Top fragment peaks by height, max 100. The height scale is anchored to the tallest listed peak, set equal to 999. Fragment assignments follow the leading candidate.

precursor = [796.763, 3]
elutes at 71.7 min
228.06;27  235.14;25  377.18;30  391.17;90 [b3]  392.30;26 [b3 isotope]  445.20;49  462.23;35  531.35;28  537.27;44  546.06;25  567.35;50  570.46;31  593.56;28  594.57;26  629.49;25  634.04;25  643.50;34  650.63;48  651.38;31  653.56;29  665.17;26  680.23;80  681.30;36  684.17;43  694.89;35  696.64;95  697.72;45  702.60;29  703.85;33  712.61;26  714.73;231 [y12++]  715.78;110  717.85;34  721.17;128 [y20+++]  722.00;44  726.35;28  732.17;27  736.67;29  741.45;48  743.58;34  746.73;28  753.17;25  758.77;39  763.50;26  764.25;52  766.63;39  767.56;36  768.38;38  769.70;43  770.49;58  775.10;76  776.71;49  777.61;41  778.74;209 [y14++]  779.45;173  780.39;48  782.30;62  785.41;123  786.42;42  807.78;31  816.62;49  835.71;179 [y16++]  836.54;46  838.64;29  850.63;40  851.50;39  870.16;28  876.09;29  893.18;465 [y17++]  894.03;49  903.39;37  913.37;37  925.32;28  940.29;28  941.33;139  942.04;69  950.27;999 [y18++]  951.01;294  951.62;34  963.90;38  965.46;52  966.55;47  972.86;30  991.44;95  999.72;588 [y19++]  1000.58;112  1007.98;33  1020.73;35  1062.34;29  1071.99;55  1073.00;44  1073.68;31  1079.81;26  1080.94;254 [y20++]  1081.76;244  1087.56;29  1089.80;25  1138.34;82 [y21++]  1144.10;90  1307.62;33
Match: INYVNN[Deamidated]GGGAQIFHIYVPIAVK 60%; INYVNNGGGAQ[Deamidated]IFHIYVPIAVK 25%; something unlisted 15%
Measured neutral mass: 2387.267 Da

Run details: Proteolytic enzyme: trypsin. Spectra were acquired by CID fragmentation; the instrument was LTQ Orbitrap Velos. Low-resolution MS/MS; allow 0.5 m/z on fragment masses.